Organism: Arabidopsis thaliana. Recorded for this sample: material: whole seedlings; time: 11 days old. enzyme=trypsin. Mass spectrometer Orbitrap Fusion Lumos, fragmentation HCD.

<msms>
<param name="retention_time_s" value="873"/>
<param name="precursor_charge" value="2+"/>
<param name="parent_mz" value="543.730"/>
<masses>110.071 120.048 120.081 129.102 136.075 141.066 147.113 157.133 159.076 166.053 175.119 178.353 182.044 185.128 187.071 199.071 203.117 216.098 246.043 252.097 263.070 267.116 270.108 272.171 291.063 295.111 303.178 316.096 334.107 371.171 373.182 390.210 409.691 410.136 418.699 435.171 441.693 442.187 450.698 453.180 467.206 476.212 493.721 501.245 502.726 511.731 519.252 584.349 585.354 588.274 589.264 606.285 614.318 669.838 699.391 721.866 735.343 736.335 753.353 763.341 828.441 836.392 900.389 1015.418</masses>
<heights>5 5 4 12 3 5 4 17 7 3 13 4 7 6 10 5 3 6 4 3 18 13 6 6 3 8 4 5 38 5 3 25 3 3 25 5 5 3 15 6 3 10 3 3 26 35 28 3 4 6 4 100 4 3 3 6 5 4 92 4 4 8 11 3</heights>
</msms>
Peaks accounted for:
m/z 175.119: y1 +R
m/z 303.178: y2 +Q
m/z 390.210: y3 +S
m/z 519.252: y4 +E
m/z 606.285: y5 +S
m/z 753.353: y6 +F
m/z 900.389: y7 +M(ox)
m/z 450.698: y7++
m/z 1015.418: y8 +D
m/z 187.071: b2 +AD
m/z 334.107: b3 +M(ox)
m/z 373.182: y3-NH3
m/z 501.245: y4-H2O
m/z 588.274: y5-H2O
m/z 589.264: y5-NH3
m/z 735.343: y6-H2O
m/z 836.392: y7-CH4SO
m/z 418.699: y7-CH4SO++
m/z 441.693: y7-H2O++
m/z 442.187: y7-NH3++
m/z 270.108: b3-CH4SO
m/z 316.096: b3-H2O
m/z 159.076: a2
m/z 511.731: p-CH4SO++
m/z 216.098: SQ internal
m/z 263.070: DM(ox) internal
m/z 267.116: M(ox)F-CO internal
m/z 295.111: M(ox)F internal
m/z 410.136: DM(ox)F internal
m/z 120.081: imm(F)
Suggested sequence: ADM(ox)FSESQR
Confidence: near certain
Alternative assignments: nothing close
Modifications: oxidation on M3 | Calculated monoisotopic mass: 1085.4448 Da | Intensity explained: 73% | Cleavages seen: 8 of 8 | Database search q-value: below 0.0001 | Order not fixed by the main ion series: none